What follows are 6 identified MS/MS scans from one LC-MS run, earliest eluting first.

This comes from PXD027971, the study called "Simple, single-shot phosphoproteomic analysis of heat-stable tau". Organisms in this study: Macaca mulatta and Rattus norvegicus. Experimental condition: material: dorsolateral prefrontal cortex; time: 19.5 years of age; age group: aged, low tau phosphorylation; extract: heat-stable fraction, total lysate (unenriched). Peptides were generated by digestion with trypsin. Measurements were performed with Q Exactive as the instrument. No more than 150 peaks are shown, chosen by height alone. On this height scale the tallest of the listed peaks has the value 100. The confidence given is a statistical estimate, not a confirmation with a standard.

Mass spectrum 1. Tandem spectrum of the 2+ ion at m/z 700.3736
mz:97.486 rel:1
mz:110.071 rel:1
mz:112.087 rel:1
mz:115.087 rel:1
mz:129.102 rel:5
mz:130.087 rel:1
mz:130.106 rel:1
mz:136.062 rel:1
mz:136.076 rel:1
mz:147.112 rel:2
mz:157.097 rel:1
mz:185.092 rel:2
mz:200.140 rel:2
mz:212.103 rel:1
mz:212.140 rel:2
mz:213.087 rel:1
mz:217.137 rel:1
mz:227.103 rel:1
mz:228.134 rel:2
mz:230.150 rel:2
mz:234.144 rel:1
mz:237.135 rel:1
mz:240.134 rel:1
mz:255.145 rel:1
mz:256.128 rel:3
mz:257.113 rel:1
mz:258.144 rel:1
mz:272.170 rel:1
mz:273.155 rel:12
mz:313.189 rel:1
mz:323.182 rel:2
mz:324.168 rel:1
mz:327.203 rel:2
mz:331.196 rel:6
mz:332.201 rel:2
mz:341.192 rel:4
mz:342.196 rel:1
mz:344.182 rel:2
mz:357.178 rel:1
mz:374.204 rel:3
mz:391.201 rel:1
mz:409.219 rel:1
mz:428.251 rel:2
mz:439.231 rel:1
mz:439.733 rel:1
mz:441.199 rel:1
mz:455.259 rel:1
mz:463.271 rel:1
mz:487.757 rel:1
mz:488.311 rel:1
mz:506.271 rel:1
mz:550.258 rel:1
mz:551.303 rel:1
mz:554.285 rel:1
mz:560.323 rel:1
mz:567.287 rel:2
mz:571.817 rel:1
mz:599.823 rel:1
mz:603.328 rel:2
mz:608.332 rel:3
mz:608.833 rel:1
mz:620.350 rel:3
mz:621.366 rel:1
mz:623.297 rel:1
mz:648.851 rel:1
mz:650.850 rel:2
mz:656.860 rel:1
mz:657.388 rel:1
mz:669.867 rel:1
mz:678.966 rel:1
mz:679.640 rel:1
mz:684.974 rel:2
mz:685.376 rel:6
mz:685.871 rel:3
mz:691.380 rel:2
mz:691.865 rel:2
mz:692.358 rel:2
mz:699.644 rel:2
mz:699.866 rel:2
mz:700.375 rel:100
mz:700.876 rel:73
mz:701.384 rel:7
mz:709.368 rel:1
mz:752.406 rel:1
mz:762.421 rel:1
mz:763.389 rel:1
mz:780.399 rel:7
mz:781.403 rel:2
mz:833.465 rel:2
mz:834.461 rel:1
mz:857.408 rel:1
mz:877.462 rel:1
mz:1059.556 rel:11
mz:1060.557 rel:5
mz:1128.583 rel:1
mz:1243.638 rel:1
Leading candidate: SPRPEAAAPPPGPR (99%)
Theoretical neutral mass: 1398.7368 Da
Backbone bonds with an ion: 10 of 13
Order not shown by the fragments: P4-E5, P11-G12, P13-R14
Annotated peaks: 272.170 is y2, 620.350 is y6, 691.380 is y7, 762.421 is y8, 833.465 is y9, 1059.556 is y11, 608.332 is y12^2+, 656.860 is y13^2+, 185.092 is b2, 341.192 is b3, 567.287 is b5, 709.368 is b7, 780.399 is b8, 877.462 is b9, 439.231 is b9^2+, 487.757 is b10^2+, 1128.583 is b12, 255.145 is y2-17, 409.219 is y4-17, 506.271 is y5-17, 603.328 is y6-17, 599.823 is y12-17^2+, 323.182 is b3-18, 324.168 is b3-17, 550.258 is b5-17, 157.097 is a2, 752.406 is a8, 691.865 is prec-17^2+, 700.375 is prec^2+, 227.103 is int(PE), 240.134 is int(AAP), 112.087 is immonium R-17, 342.196 is b3 isotope, 439.733 is b9^2+ isotope, 608.833 is y12^2+ isotope, 700.876 is prec^2+ isotope, 701.384 is prec^2+ 2nd isotope, 781.403 is b8 isotope, 834.461 is y9 isotope, 1060.557 is y11 isotope

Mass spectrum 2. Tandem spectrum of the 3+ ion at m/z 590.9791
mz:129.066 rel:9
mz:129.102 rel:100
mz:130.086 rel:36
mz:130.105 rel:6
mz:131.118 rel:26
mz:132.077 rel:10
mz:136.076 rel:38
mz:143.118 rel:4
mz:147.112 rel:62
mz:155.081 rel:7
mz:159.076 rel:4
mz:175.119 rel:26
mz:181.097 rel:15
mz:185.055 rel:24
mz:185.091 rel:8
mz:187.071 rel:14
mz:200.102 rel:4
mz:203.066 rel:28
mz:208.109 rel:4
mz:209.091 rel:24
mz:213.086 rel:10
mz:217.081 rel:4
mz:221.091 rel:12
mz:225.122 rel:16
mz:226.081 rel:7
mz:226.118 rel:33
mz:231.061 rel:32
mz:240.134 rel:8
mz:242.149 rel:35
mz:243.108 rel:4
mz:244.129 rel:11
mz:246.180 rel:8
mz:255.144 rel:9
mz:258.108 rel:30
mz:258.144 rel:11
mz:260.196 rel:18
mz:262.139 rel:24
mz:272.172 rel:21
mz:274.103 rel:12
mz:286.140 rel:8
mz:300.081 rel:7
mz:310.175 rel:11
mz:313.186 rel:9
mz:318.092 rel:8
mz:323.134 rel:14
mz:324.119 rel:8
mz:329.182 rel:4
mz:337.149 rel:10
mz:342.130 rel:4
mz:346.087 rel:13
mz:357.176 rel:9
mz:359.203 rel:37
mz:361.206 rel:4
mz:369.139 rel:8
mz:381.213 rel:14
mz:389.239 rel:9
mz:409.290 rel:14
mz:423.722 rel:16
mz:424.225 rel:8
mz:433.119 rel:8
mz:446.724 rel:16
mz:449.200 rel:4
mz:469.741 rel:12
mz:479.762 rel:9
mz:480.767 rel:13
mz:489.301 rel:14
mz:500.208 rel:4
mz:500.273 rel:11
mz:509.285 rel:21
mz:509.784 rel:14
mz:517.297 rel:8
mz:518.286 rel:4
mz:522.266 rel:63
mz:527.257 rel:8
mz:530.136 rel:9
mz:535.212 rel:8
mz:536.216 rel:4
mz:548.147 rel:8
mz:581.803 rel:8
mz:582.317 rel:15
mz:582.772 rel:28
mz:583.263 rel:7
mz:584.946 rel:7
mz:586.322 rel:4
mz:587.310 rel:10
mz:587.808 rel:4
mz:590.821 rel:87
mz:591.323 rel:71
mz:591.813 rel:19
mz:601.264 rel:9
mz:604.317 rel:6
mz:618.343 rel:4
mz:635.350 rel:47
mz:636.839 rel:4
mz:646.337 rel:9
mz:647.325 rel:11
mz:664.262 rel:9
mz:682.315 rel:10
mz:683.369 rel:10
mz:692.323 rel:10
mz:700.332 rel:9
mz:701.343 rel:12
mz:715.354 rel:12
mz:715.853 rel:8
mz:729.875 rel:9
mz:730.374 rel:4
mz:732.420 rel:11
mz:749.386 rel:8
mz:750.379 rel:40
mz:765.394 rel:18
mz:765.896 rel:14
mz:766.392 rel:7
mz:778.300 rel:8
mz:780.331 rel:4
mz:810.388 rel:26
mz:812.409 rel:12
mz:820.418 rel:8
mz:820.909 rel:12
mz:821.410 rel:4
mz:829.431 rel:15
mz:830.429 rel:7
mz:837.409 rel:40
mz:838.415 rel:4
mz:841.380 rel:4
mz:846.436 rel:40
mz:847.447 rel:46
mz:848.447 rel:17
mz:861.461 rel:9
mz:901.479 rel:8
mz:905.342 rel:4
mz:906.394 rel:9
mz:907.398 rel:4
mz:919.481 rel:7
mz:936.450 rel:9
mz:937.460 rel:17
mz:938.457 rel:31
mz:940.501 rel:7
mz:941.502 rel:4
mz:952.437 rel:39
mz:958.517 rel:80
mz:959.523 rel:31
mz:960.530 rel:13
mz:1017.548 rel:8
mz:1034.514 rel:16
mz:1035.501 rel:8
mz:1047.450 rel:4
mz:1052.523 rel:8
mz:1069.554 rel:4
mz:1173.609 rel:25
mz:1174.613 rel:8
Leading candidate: IQAGEVSQPSKEQLEK (99%)
Theoretical neutral mass: 1769.9159 Da
Backbone bonds with an ion: 11 of 15
Order not shown by the fragments: G4-E5, S7-Q8, S10-K11, L14-E15
Annotated peaks: 147.112 is y1, 389.239 is y3, 517.297 is y4, 646.337 is y5, 861.461 is y7, 958.517 is y8, 479.762 is y8^2+, 1173.609 is y10, 587.310 is y10^2+, 636.839 is y11^2+, 729.875 is y13^2+, 765.394 is y14^2+, 829.431 is y15^2+, 242.149 is b2, 313.186 is b3, 129.102 is y1-18, 130.086 is y1-17, 258.144 is y2-18, 500.273 is y4-17, 940.501 is y8-18, 1069.554 is y9-17, 820.418 is y15-18^2+, 820.909 is y15-17^2+, 225.122 is b2-17, 258.108 is int(AGE), 286.140 is int(GEV), 357.176 is int(AGEV), 683.369 is int(PSKEQL), 130.105 is y1-18 isotope, 587.808 is y10^2+ isotope, 730.374 is y13^2+ isotope, 765.896 is y14^2+ isotope, 766.392 is y14^2+ 2nd isotope, 821.410 is y15-17^2+ isotope, 941.502 is y8-18 isotope, 959.523 is y8 isotope, 960.530 is y8 2nd isotope, 1174.613 is y10 isotope
Probable co-eluting peptide: DDDSDLYSPR (2+), giving 175.119 is y1, 231.061 is b2, 272.172 is y2, 346.087 is b3, 359.203 is y3, 433.119 is b4, 522.266 is y4, 548.147 is b5, 635.350 is y5, 750.379 is y6, 837.409 is y7, 952.437 is y8

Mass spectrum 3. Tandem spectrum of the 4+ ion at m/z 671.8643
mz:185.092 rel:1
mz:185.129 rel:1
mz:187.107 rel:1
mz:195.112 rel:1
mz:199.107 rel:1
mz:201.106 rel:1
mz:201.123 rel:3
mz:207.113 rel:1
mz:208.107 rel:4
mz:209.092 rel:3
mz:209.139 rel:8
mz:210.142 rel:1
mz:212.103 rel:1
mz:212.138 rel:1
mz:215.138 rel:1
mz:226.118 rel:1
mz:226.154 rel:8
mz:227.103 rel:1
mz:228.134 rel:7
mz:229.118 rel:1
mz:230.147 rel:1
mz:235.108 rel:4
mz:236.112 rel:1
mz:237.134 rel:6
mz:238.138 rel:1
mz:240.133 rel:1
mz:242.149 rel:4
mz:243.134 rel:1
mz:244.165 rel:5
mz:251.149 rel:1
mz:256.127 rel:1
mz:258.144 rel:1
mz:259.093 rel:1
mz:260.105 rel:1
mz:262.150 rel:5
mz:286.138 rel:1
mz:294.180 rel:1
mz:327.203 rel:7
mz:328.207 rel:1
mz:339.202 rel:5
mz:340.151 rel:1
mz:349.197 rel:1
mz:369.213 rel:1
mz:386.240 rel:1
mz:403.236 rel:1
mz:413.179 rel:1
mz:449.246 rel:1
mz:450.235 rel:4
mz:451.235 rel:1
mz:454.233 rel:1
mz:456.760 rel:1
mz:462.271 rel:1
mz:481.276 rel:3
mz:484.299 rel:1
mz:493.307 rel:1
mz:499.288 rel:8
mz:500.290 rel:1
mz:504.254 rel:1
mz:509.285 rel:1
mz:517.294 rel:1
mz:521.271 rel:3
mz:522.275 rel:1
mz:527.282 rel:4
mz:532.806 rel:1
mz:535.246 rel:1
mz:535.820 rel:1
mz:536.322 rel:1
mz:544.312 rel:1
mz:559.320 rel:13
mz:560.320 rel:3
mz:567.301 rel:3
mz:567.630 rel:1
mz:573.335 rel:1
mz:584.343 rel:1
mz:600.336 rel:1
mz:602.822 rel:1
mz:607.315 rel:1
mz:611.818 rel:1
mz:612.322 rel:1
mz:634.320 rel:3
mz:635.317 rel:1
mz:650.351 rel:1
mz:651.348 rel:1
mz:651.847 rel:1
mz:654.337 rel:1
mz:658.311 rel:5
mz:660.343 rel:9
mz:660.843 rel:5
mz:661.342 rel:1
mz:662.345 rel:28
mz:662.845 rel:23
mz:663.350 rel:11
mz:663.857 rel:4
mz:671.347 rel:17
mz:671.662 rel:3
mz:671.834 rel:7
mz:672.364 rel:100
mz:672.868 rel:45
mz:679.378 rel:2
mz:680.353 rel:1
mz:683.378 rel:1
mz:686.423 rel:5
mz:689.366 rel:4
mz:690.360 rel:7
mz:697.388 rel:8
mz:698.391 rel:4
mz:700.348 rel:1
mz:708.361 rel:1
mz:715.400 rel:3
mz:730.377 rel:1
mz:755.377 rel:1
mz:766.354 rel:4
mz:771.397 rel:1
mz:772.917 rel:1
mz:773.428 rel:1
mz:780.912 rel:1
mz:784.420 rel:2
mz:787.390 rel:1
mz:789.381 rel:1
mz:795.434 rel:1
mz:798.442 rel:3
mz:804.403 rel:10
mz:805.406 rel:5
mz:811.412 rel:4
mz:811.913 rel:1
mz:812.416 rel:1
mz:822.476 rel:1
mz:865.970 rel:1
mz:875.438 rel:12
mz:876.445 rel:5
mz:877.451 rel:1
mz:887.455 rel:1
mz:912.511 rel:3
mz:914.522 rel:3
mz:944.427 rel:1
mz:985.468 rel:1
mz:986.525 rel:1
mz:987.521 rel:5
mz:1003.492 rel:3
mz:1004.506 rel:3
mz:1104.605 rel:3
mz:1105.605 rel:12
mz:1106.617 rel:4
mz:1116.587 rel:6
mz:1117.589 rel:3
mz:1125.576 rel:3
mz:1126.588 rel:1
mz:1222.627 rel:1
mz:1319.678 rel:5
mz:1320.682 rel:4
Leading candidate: KTGVPTKAEPMPKPPPETTPTPGTPK (99%)
Theoretical neutral mass: 2683.4255 Da
Backbone bonds with an ion: 14 of 25
Order not shown by the fragments: K1-T2, G3-V4, K7-E9, P10-M11, P12-K13, P16-T18, P22-T24, P25-K26
Annotated peaks: 244.165 is y2, 499.288 is y5, 600.336 is y6, 697.388 is y7, 349.197 is y7^2+, 798.442 is y8, 1125.576 is y11, 1222.627 is y12, 611.818 is y12^2+, 1319.678 is y13, 660.343 is y13^2+, 772.917 is y15^2+, 230.147 is b2, 386.240 is b4, 242.149 is b5^2+, 584.343 is b6, 912.511 is b9, 456.760 is b9^2+, 683.378 is b13^2+, 226.154 is y2-18, 327.203 is y3-18, 481.276 is y5-18, 679.378 is y7-18, 680.353 is y7-17, 212.138 is b2-18, 369.213 is b4-17, 240.133 is int(TGV-18), 256.127 is int(TPG), 258.144 is int(TGV), 527.282 is int(PTKAE), 328.207 is y3-18 isotope, 500.290 is y5 isotope, 612.322 is y12^2+ isotope, 660.843 is y13^2+ isotope, 661.342 is y13^2+ 2nd isotope, 698.391 is y7 isotope, 1126.588 is y11 isotope, 1320.682 is y13 isotope

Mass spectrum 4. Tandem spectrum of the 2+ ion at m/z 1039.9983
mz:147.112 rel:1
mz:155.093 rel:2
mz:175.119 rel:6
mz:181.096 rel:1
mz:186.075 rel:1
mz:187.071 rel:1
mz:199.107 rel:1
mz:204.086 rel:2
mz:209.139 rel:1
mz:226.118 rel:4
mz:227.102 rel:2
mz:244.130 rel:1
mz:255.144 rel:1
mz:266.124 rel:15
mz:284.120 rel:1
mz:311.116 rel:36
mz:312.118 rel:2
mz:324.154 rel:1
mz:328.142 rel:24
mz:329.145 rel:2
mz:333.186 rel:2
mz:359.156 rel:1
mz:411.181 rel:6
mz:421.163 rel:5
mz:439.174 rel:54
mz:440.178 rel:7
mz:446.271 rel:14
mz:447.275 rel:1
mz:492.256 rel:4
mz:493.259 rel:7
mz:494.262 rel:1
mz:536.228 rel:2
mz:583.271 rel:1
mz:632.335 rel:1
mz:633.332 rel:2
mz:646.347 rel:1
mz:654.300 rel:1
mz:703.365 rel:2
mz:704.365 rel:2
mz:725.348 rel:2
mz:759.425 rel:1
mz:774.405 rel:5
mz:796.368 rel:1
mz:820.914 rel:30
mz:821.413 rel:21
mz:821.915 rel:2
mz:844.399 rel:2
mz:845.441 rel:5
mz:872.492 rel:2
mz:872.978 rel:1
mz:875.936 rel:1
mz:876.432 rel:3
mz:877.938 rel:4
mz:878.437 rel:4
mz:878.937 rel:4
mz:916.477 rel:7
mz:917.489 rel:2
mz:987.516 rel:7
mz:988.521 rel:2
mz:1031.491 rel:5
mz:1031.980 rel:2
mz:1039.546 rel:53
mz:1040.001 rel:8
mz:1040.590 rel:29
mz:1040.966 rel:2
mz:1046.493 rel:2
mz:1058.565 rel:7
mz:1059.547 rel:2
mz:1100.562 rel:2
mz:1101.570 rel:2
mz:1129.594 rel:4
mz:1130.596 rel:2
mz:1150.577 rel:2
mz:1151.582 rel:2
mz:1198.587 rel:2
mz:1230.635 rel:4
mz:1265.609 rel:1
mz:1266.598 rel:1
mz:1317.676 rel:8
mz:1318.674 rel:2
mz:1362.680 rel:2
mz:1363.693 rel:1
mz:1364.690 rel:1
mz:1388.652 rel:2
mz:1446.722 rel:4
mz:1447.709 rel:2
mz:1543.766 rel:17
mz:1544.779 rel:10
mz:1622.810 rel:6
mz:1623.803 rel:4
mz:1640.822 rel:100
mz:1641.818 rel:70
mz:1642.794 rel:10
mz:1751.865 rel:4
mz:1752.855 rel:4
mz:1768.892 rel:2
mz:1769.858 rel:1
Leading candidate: (+42.01)-MHQPPESTAAAAAAAADISAR (99%)
Theoretical neutral mass: 2077.9851 Da
Backbone bonds with an ion: 17 of 20
Order not shown by the fragments: M1-H2, A16-D17, S19-A20
Annotated peaks: 175.119 is y1, 333.186 is y3, 446.271 is y4, 632.335 is y6, 703.365 is y7, 774.405 is y8, 845.441 is y9, 916.477 is y10, 987.516 is y11, 1058.565 is y12, 1129.594 is y13, 1230.635 is y14, 1317.676 is y15, 1446.722 is y16, 1543.766 is y17, 1640.822 is y18, 820.914 is y18^2+, 1768.892 is y19, 311.116 is b2, 439.174 is b3, 536.228 is b4, 1622.810 is y18-18, 1751.865 is y19-17, 875.936 is y19-18^2+, 876.432 is y19-17^2+, 421.163 is b3-18, 411.181 is a3, 1031.491 is prec-17^2+, 1040.001 is prec^2+, 187.071 is int(AD), 199.107 is int(PE-28), 226.118 is int(QP), 227.102 is int(PE), 244.130 is int(TAA), 266.124 is int(HQ), 324.154 is int(PPE), 329.145 is int(AAAD), 583.271 is int(PPESTA), 312.118 is b2 isotope, 440.178 is b3 isotope, 447.275 is y4 isotope, 704.365 is y7 isotope, 821.413 is y18^2+ isotope, 821.915 is y18^2+ 2nd isotope, 988.521 is y11 isotope, 1130.596 is y13 isotope, 1318.674 is y15 isotope, 1544.779 is y17 isotope, 1623.803 is y18-18 isotope, 1641.818 is y18 isotope, 1752.855 is y19-17 isotope

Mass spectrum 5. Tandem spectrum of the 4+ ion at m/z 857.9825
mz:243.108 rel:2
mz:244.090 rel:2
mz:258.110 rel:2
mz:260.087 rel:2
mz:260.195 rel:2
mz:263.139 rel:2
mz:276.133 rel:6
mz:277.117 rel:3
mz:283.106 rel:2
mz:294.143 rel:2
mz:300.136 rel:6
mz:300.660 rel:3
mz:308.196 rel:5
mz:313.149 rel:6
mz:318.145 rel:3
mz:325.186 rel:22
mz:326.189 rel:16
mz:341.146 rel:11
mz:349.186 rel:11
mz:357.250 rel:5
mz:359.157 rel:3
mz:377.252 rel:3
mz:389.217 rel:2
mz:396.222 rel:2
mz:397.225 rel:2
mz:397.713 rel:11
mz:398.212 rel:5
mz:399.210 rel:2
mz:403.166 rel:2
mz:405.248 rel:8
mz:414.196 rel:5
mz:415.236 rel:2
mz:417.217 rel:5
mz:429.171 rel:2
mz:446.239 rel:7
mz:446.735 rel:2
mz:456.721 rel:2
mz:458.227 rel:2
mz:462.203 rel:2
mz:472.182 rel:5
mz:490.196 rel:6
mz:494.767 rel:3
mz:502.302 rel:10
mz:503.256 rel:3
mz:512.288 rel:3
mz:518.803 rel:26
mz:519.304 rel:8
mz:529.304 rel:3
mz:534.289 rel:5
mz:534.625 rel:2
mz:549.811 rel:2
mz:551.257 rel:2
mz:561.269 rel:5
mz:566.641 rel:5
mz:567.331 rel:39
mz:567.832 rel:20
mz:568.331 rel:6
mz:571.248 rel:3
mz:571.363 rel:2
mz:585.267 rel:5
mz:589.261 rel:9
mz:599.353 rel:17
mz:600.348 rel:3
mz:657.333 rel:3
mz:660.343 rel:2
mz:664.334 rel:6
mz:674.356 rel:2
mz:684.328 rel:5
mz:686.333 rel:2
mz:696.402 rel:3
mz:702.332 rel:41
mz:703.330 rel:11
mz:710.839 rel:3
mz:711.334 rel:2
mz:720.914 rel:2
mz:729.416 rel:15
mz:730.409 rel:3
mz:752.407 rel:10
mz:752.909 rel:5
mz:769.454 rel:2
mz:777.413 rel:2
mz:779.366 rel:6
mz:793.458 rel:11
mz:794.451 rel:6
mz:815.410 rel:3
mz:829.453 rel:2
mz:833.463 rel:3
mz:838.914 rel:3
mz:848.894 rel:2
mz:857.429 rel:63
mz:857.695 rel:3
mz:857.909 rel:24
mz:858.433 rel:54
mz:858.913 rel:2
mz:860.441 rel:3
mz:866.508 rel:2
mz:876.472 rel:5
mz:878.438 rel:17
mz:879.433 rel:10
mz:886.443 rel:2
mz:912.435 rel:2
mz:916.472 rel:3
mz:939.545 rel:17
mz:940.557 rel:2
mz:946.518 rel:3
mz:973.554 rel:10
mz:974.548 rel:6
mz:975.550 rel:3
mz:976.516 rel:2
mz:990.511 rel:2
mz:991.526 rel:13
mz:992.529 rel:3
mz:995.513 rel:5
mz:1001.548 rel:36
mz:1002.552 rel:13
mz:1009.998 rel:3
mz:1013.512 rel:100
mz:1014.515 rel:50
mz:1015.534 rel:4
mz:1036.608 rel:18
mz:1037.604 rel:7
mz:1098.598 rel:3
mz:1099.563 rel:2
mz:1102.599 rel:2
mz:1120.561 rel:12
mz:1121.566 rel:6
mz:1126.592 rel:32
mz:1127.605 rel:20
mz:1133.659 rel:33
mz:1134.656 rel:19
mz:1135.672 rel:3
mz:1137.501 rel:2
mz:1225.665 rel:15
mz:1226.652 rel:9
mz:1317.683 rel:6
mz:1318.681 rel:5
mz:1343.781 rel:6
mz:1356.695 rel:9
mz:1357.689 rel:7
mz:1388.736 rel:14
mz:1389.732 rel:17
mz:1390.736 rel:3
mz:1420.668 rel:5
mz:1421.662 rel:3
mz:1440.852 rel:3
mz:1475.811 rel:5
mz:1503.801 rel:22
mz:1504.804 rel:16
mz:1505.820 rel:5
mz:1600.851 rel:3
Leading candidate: TAPPRPNVPAPPPPNPPPPPPPLPPPLPSSTPIK (90%)
Theoretical neutral mass: 3427.9020 Da
Backbone bonds with an ion: 15 of 33
Order not shown by the fragments: T1-V8, P9-A10, P12-N15, P22-L23, P26-L27, P28-T31, I33-K34
Annotated peaks: 260.195 is y2, 357.250 is y3, 729.416 is y7, 939.545 is y9, 1036.608 is y10, 518.803 is y10^2+, 1133.659 is y11, 567.331 is y11^2+, 1343.781 is y13, 1440.852 is y14, 720.914 is y14^2+, 769.454 is y15^2+, 866.508 is y17^2+, 833.463 is b8, 1001.548 is b10, 1098.598 is b11, 549.811 is b11^2+, 1503.801 is b15, 752.407 is b15^2+, 1600.851 is b16, 946.518 is b19^2+, 349.186 is b4-18, 973.554 is a10, 1475.811 is a15, 308.196 is int(PPL), 389.217 is int(PPPP), 405.248 is int(PPPL), 502.302 is int(PPPPL), 599.353 is int(PPPPPL), 519.304 is y10^2+ isotope, 567.832 is y11^2+ isotope, 568.331 is y11^2+ 2nd isotope, 752.909 is b15^2+ isotope, 940.557 is y9 isotope, 974.548 is a10 isotope, 975.550 is a10 2nd isotope, 1002.552 is b10 isotope, 1037.604 is y10 isotope, 1134.656 is y11 isotope, 1504.804 is b15 isotope, 1505.820 is b15 2nd isotope

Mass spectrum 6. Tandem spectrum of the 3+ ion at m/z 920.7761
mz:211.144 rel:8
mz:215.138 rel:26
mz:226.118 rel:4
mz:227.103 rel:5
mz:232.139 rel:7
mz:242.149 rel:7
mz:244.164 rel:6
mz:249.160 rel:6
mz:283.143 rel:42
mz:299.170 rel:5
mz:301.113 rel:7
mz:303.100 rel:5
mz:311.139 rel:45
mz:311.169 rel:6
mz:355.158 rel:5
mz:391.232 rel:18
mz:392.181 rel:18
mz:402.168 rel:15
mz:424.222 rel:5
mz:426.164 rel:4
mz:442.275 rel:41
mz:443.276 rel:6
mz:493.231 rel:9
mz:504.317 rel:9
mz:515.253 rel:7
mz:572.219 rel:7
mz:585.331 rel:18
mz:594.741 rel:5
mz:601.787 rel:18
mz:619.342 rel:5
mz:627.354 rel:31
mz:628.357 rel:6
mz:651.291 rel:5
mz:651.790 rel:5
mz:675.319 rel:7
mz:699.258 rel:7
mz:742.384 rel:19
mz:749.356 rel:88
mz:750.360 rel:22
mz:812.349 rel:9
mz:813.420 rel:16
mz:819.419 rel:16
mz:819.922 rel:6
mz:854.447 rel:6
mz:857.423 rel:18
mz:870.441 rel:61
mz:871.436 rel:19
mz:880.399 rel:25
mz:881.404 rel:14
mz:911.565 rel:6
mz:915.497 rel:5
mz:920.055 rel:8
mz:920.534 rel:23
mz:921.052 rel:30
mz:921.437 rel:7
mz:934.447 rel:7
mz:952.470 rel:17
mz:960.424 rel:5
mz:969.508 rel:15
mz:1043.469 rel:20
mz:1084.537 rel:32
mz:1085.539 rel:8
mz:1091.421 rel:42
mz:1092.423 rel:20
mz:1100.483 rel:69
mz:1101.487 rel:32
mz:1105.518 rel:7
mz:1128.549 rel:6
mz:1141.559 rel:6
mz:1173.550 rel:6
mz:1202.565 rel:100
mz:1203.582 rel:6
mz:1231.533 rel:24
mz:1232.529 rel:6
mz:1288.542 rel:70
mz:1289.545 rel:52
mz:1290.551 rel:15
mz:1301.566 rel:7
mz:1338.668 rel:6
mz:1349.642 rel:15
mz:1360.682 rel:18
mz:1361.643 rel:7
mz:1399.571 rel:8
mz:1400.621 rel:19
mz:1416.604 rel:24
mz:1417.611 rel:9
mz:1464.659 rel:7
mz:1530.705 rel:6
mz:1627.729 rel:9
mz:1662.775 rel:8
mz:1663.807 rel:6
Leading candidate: GAGDPSSSSSSGNPLVYLDVGADGQPLGR (90%)
Theoretical neutral mass: 2759.2998 Da
Backbone bonds with an ion: 12 of 28
Order not shown by the fragments: G1-D4, P5-N13, P14-L15, Y17-L18, G24-Q25, P26-L27, G28-R29
Annotated peaks: 232.139 is y2, 442.275 is y4, 627.354 is y6, 742.384 is y7, 813.420 is y8, 870.441 is y9, 969.508 is y10, 1084.537 is y11, 1360.682 is y13, 301.113 is b4, 1091.421 is b13, 1301.566 is b15, 1400.621 is b16, 1173.550 is y24-17^2+, 392.181 is int(YLD), 443.276 is y4 isotope, 628.357 is y6 isotope, 1085.539 is y11 isotope, 1092.423 is b13 isotope